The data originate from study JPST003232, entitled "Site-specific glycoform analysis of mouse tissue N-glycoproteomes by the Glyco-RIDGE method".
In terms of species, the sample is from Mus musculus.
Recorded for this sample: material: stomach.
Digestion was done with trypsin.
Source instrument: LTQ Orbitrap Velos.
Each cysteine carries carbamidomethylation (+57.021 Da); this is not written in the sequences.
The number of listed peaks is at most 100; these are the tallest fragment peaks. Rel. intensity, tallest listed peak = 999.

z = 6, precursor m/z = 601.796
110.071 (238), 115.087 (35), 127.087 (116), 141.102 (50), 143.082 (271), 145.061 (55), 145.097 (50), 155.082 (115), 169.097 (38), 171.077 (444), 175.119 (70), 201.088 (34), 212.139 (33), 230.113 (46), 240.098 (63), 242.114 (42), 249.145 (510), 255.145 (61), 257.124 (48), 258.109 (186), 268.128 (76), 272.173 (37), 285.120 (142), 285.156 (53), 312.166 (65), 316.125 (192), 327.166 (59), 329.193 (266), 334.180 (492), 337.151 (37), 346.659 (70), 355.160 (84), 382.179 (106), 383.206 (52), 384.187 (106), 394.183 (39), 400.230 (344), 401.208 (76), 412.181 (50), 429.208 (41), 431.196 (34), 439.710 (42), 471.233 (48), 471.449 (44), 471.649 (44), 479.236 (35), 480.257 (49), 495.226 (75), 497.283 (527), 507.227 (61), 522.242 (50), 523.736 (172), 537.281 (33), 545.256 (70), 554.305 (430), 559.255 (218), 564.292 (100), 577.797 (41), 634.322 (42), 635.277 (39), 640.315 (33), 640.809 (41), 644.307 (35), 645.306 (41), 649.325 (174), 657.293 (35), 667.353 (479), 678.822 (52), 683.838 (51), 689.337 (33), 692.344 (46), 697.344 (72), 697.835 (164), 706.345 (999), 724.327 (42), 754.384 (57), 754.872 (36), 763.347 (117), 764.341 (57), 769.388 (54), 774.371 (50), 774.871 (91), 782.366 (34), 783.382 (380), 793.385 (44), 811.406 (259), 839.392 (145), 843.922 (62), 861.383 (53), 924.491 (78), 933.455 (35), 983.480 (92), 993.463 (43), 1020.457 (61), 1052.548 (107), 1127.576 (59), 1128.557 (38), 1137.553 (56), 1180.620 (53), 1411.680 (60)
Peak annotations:
mz,ion
175.119,y1 +R
272.173,y2 +P
329.193,y3 +G
400.230,y4 +A
497.283,y5 +P
249.145,y5++
554.305,y6 +G
667.353,y7 +P[+15.9949]
334.180,y7++
754.384,y8 +S
811.406,y9 +G
924.491,y10 +I
1052.548,y12 +GA
843.922,y19++
145.061,b2 +GS
316.125,b4 +NG
429.208,b5 +I
1127.576,b11
564.292,b11++
649.325,b13++ +P[+15.9949]G
1411.680,b14 +N
706.345,b14++
471.233,b14+++
754.872,b15++ +P
783.382,b16++ +G
255.145,y2-NH3
312.166,y3-NH3
383.206,y4-NH3
480.257,y5-NH3
537.281,y6-NH3
412.181,b5-NH3
640.315,b13-H2O++
640.809,b13-NH3++
697.835,b14-NH3++
774.371,b16-H2O++
774.871,b16-NH3++
115.087,int(AA-CO)
127.087,int(PG-CO)
141.102,int(PA-CO)
143.082,int(AA)
155.082,int(PG)
169.097,int(PA)
171.077,int(P[+15.9949]G)
201.088,int(SP[+15.9949])
240.098,int(GSP[+15.9949]-H2O)
242.114,int(PGS)
257.124,int(QGA)
258.109,int(GSP[+15.9949])
268.128,int(PGP[+15.9949])
285.120,int(P[+15.9949]GN)
285.156,int(NGI)
355.160,int(P[+15.9949]PGS)
394.183,int(AGHQ)
110.071,Imm-H
Proposed sequence: GSNGIKGH[+15.9949]RGFP[+15.9949]GNPGP[+15.9949]PGSP[+15.9949]GAAGHQGAIGSP[+15.9949]GPAGPR (70%) or GSNGIKGH[+15.9949]RGFP[+15.9949]GNP[+15.9949]GPPGSP[+15.9949]GAAGHQGAIGSP[+15.9949]GPAGPR (5%)